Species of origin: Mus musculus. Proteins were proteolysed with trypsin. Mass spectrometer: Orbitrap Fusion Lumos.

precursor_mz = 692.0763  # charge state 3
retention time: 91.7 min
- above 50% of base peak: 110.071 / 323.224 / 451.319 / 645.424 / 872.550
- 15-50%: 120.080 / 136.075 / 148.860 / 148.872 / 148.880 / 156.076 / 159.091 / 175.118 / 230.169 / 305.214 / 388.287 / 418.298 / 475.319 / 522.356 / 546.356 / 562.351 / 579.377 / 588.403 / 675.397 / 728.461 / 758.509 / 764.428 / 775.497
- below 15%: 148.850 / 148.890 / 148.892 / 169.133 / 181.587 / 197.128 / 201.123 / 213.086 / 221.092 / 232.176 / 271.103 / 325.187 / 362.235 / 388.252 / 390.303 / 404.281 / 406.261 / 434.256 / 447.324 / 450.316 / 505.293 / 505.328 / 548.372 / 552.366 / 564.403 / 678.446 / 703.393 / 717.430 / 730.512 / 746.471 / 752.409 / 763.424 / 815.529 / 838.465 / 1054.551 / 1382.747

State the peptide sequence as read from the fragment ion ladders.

A neutral mass of 2073.207 Da follows from the precursor at m/z 692.0763 with charge 3+.

y fragments, read from the C-terminus, starting with one water and one proton (19.018):
y1 451.319: +432.301 = K(+304.21)
y2 579.377: +128.058 = Q
y3 678.446: +99.069 = V
y4 775.497: +97.051 = P
y5 872.550: +97.053 = P
Subtracting the last y ion from MH+: 1201.66 = a gap, not read here

Start at 1.007 (a proton) and follow the b series from the N-terminus:
b1 362.235: +361.228 = G with the terminal +304.21
b2 475.319: +113.084 = L/I
b3 588.403: +113.084 = L/I
b4 645.424: +57.021 = G
b5 758.509: +113.085 = L/I
b6 815.529: +57.020 = G

b 815.529 plus y 872.550 differs from the neutral mass plus two protons by 387.14 = a gap, not read here

Together the steps give (tmtpro)-GLLGLG[387.14]PPVQK(tmtpro), with each open stretch written as its mass. L is written for L/I.

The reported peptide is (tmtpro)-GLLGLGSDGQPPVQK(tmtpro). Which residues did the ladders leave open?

Gap 387.14 -> SDGQ (387.139)
Whole peptide: calculated 2073.208 Da, measured 2073.207.

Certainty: secure
Marked peaks: 305.214 (intact tag), 325.187 (internal PVQ), 362.235 (b1), 388.252 (y4^2+), 447.324 (a2), 451.319 (y1), 475.319 (b2), 562.351 (y2-NH3), 579.377 (y2), 588.403 (b3), 645.424 (b4), 678.446 (y3), 730.512 (a5), 758.509 (b5), 775.497 (y4), 815.529 (b6), 872.550 (y5)